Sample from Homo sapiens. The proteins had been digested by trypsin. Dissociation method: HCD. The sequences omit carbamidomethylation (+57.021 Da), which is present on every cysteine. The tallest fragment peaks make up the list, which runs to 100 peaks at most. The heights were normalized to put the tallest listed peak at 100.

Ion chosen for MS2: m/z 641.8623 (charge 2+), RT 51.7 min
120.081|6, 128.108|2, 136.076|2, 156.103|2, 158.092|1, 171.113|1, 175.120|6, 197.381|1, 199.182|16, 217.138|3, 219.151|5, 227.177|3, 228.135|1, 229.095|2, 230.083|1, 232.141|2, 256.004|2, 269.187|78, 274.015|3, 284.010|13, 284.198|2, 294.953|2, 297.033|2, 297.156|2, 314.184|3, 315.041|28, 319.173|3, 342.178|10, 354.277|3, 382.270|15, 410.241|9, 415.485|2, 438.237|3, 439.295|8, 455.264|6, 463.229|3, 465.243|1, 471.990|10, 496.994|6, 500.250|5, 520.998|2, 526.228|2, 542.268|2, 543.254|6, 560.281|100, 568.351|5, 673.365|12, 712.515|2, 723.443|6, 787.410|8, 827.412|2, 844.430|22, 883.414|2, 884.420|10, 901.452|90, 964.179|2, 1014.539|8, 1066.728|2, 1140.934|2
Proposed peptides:
* [+42.0106]-ILIGGNLPGSSGR, probability 99%
Formula: C55H95N17O18 | Monoisotopic mass: 1281.7041 Da | Error: +4.6 ppm | Intensity explained: 76% | Bonds covered: 11 of 12 | From protein: Protein-arginine deiminase type-3 (PADI3, Q9ULW8) | Order not shown by the fragments: G9-S10
Peak assignments: a1 128.108, b1 156.103, y1-NH3 158.092, internal-IG 171.113, y1 175.120, internal-LI-CO 199.182, internal-LI 227.177, internal-NL 228.135, internal-GGN 229.095, y2 232.141, b2 269.187, internal-LIG 284.198, y3 319.173, internal-IGGN 342.178, a3 354.277, b3 382.270, b4 439.295, y5 463.229, y6-H2O 542.268, y6-NH3 543.254, y6 560.281, y7 673.365, b7 723.443, y8 787.410, y9 844.430, y10-NH3 884.420, y10 901.452, y11 1014.539